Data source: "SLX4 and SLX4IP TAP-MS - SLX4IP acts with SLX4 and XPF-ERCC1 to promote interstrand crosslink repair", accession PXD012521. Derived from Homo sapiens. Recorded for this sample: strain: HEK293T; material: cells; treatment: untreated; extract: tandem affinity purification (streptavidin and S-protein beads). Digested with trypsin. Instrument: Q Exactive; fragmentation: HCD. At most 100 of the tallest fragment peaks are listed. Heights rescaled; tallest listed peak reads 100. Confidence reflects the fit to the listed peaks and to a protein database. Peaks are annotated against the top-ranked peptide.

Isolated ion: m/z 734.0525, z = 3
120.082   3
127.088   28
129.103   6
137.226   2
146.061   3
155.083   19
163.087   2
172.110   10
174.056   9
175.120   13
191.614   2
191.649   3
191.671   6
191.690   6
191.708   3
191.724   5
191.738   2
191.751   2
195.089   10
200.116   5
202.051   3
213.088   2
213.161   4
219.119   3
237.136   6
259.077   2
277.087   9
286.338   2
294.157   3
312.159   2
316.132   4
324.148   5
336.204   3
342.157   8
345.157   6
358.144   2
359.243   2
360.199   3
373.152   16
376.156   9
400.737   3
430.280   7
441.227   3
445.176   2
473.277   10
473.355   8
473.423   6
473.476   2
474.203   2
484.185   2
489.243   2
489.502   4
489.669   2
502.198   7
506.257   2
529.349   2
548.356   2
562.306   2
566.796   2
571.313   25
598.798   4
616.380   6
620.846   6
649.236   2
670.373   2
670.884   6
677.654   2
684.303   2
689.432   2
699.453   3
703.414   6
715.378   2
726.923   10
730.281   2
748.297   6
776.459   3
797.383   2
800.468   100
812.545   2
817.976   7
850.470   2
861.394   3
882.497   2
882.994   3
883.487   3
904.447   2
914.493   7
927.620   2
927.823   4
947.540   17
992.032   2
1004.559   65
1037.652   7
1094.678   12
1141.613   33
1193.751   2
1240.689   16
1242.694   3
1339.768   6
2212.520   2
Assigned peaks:
175.12 → y1 +R
359.24 → y3 +AL
430.28 → y4 +A
529.35 → y5 +V
616.38 → y6 +S
703.41 → y7 +S
800.47 → y8 +P
400.74 → y8^2+
947.54 → y9 +F
1004.56 → y10 +G
1141.61 → y11 +H
571.31 → y11^2+
1240.69 → y12 +V
620.85 → y12^2+
1339.77 → y13 +V
726.92 → y14^2+ +L
776.46 → y15^2+ +V
914.49 → y17^2+ +EM(ox)
155.08 → b2 +GP
373.15 → b3 +W(diox)
502.20 → b4 +E
649.24 → b5 +M(ox)
748.30 → b6 +V
861.39 → b7 +L
598.80 → b10^2+ +VVH
562.31 → y11-H2O^2+
882.50 → y17-CH4SO^2+
484.19 → b4-H2O
684.30 → b6-CH4SO
730.28 → b6-H2O
797.38 → b7-CH4SO
127.09 → a2
345.16 → a3
474.20 → a4
195.09 → internal HG
213.16 → internal VL
237.14 → internal VH
259.08 → internal EM(ox)-H2O
277.09 → internal EM(ox)
294.16 → internal VHG
316.13 → internal PW(diox)
336.20 → internal VVH
342.16 → internal HGF
358.14 → internal EM(ox)V-H2O
360.20 → internal M(ox)VL
376.16 → internal EM(ox)V
441.23 → internal VHGF
445.18 → internal PW(diox)E
489.24 → internal EM(ox)VL
120.08 → imm F
882.99 → y17-CH4SO^2+ iso1
First choice: GPW(diox)EM(ox)VLVVHGFPSSVAALR (prob. 0.90)
Mods: dioxidation on W3 and oxidation on M5; Chemical formula: C100H154N26O28S; Theoretical neutral mass: 2199.1147 Da; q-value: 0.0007; Protein: Structure-specific endonuclease subunit SLX1 (SLX1A, Q9BQ83); Neutral mass: 2199.136 Da